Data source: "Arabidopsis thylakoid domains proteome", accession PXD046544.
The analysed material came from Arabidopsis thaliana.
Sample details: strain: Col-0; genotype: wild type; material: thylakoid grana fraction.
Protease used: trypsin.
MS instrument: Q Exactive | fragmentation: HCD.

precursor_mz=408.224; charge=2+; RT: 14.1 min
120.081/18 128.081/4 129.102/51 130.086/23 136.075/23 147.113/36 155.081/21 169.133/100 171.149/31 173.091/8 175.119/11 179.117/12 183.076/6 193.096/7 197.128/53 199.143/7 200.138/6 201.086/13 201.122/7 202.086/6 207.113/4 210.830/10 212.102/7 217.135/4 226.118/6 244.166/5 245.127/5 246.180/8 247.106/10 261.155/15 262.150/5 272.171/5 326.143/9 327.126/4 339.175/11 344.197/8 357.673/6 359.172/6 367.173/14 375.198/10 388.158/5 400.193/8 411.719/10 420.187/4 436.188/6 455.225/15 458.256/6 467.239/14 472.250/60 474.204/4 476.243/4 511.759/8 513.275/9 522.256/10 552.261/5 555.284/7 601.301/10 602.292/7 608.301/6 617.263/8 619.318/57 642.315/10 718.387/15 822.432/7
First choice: PVFPNNK
ID confidence: secure
Bond coverage: 6 of 6 | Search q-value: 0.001 | Specificity: one end was not made by the enzyme | Residues whose order the peaks leave open: none
Fragment assignments: 169.13 [a2], 472.25 [y4], 619.32 [y5], 197.13 [b2], 129.10 [y1-H2O], 147.11 [y1], 130.09 [y1-NH3], 120.08 [Imm-F], 455.23 [y4-NH3], 261.16 [y2], 718.39 [y6], 179.12 [b2-H2O], 375.20 [y3], 326.14 [int. PNN], 344.20 [b3], 212.10 [int. PN], 602.29 [y5-NH3], 359.17 [int. FPN], 245.13 [int. FP], 217.14 [int. FP-CO]